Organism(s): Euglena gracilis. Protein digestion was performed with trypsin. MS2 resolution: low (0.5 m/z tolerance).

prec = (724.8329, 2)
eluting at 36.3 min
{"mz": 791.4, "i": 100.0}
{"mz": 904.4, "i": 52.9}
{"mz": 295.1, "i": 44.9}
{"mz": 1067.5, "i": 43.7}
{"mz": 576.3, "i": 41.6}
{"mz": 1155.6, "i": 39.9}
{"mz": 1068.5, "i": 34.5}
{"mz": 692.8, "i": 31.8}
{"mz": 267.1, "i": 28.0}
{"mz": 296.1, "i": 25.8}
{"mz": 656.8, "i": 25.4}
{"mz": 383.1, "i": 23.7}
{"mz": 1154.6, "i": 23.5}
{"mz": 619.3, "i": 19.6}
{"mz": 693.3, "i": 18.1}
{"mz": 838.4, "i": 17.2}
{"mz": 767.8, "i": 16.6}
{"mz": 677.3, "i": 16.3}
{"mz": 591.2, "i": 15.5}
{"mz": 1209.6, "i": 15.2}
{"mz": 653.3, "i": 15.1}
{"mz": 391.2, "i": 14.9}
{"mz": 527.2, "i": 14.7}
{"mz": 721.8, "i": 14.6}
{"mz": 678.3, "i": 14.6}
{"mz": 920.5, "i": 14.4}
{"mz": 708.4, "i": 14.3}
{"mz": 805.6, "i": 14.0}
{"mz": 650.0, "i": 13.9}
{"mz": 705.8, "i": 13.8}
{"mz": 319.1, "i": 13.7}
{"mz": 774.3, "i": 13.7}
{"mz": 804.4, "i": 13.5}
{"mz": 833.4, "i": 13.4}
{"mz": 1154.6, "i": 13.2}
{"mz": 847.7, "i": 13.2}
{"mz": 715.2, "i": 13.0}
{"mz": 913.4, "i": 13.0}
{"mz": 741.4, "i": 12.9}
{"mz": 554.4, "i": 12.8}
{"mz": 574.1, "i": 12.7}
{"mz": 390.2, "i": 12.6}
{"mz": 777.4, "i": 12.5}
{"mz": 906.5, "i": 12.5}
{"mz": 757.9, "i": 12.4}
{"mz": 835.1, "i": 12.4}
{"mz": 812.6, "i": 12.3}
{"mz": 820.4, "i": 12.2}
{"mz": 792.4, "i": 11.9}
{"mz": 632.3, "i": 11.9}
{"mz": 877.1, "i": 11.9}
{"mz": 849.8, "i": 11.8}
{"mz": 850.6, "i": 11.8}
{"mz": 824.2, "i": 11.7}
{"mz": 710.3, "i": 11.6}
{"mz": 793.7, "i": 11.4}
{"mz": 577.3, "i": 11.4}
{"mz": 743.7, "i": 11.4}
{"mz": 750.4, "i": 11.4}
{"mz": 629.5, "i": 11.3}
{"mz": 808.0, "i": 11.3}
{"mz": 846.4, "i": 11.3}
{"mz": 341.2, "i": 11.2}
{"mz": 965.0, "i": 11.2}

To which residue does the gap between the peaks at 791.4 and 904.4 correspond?
They sit 113.0 apart, and that matches leucine or isoleucine (L/I) (residue mass 113.1).

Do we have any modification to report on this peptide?
Yes, namely oxidation on M1.

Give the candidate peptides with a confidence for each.
1. M[+15.9949]FSYINTWASGR: confident, 99%

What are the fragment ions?
267.1 = a2, 295.1 = b2, 319.1 = y3, 390.2 = y4, 527.2 = b4-18, 576.3 = y5, 577.3 = y5 iso1, 677.3 = y6, 774.3 = y7-17, 791.4 = y7, 792.4 = y7 iso1, 904.4 = y8, 1067.5 = y9, 1068.5 = y9 iso1, 1154.6 = y10

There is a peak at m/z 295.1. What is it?
The annotation at m/z 295.1 is b2, which stands for the first 2 residues (MF), charge 1+.

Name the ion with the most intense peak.
What appears at m/z 791.4 is y7, namely the last 7 residues (NTWASGR), charge 1+.

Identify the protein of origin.
Cytochrome c oxidase subunit 1 (CoI, Q34463), residues 329 to 340; the same sequence is also encoded elsewhere (other genes: 2).